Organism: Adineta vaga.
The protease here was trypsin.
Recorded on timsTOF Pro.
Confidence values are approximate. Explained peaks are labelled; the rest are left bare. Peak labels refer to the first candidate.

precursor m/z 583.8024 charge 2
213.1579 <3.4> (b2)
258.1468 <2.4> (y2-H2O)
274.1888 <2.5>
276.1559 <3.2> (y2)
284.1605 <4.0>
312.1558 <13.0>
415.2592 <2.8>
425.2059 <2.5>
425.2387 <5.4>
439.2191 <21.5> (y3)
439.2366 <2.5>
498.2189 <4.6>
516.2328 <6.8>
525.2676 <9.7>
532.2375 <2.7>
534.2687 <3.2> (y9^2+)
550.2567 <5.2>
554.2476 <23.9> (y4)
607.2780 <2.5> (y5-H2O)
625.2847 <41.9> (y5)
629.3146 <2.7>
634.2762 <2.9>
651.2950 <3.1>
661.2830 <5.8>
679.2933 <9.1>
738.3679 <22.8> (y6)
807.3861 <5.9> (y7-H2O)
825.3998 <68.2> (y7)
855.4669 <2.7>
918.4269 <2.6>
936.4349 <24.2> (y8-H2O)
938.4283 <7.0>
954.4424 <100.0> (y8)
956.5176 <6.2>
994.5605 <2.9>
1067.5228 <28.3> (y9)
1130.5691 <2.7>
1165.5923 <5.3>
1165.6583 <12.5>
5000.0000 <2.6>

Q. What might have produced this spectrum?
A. VLESLADYEK
Estimated probability: 99%
Next best: none close

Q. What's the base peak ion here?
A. At m/z 954.4424: y8, corresponding to the last 8 residues (ESLADYEK), charge 1+.